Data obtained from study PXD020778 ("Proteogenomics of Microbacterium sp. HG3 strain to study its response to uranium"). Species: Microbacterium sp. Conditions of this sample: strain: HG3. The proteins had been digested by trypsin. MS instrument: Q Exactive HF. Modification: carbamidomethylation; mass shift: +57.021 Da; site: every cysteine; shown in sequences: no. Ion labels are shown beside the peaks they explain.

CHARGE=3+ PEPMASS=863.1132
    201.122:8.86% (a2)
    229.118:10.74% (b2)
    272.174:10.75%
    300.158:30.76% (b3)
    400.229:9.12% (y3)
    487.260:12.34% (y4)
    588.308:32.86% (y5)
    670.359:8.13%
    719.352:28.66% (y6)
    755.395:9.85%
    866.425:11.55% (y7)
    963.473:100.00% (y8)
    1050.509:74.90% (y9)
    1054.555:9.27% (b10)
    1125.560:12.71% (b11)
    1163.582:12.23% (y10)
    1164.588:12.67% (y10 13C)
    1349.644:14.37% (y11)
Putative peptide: LDALQELGVDAIWLSPFMTSPQR
ID confidence: very strong
Could also be: none
Mods: none | Calculated monoisotopic mass: 2586.3152 Da | Mass error: +1.0 ppm | Bond coverage: 13 of 22 | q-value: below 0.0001 | Precursor neutral mass: 2586.318 Da | Order not fixed by the main ion series: L1-D2, L4-D10, P21-R23